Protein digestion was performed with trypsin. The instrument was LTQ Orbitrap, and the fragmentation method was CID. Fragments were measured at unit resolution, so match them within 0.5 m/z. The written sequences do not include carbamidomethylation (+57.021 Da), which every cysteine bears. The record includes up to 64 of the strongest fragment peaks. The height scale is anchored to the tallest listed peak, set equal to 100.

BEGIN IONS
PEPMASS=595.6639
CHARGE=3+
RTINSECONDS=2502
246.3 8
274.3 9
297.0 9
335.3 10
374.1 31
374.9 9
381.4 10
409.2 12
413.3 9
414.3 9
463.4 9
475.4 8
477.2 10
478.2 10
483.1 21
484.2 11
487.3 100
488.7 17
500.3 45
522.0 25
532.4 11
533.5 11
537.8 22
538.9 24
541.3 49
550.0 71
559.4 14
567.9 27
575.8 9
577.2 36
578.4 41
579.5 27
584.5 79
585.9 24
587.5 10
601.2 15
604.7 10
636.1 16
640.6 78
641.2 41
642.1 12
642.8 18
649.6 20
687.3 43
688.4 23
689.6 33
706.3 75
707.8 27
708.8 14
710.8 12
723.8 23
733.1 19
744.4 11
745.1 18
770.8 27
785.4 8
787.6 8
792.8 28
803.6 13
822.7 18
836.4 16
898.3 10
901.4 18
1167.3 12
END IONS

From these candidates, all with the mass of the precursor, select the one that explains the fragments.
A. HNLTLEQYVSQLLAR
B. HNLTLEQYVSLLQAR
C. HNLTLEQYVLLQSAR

Pick B, HNLTLEQYVSLLQAR. Number of matched b and y ions: 11 for A, 15 for B and 11 for C.

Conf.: 0.99
Ion assignments: y2+ (246.3), y3+ (374.1), y3+ M+1 (374.9), y8++ (475.4), y4+ (487.3), b8++ (500.3), b9++ (550.0), b10-H2O++ (584.5), y6+ (687.3), y6+ M+1 (688.4), b12++ (706.3), y12++ (710.8), b13++ (770.8), b7+ (836.4)